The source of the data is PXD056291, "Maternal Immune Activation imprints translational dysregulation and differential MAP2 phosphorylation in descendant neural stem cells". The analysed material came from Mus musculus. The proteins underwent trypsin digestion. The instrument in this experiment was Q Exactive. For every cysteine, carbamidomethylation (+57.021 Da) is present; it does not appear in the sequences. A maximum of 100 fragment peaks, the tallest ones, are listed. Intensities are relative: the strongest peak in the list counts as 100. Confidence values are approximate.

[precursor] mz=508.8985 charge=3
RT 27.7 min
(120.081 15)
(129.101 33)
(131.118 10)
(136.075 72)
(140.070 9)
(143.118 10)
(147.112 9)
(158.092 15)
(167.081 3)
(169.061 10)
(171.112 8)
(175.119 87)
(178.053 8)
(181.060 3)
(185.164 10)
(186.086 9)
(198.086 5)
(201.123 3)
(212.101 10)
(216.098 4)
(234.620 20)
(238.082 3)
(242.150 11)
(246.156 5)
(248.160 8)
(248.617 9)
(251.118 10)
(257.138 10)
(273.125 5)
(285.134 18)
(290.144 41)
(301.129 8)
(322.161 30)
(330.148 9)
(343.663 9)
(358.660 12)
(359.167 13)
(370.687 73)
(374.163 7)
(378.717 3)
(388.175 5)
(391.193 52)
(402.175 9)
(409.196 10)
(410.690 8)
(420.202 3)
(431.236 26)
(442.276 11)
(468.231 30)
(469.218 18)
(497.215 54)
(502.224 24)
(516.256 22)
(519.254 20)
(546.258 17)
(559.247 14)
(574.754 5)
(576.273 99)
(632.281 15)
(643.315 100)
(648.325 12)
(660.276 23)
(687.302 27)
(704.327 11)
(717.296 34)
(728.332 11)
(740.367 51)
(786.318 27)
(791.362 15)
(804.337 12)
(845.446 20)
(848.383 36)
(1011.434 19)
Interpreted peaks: 175.119 (y1), 290.144 (y2), 391.193 (y3), 519.254 (y4), 576.273 (y5), 704.327 (y6), 791.362 (y7), 848.383 (y8), 1011.434 (y9), 574.754 (y10++), 158.092 (y1-NH3), 374.163 (y3-NH3), 502.224 (y4-NH3), 559.247 (y5-NH3), 687.302 (y6-NH3), 343.663 (y6-H2O++), 212.101 (b2-H2O), 359.167 (b3-H2O), 497.215 (b4-NH3), 248.617 (b4-H2O++), 660.276 (b5-NH3), 330.148 (b5-H2O++), 717.296 (b6-NH3), 358.660 (b6-H2O++), 804.337 (b7-NH3), 402.175 (b7-H2O++), 186.086 (internal QG), 198.086 (internal SQ-H2O), 216.098 (internal SQ), 257.138 (internal FH-CO), 285.134 (internal FH), 301.129 (internal HY), 120.081 (Imm-F), 136.075 (Imm-Y)
Sequence: QTFHYGSQGQTDR, 0.99
Mods: none
Calculated monoisotopic mass: 1523.6753 Da
Precursor mass error: -1.1 ppm
Bond coverage: 10 of 12
Source protein: Sialate O-acetylesterase (Siae, P70665)
Organism: Mus musculus
Stretches of unproven order: Q1-F3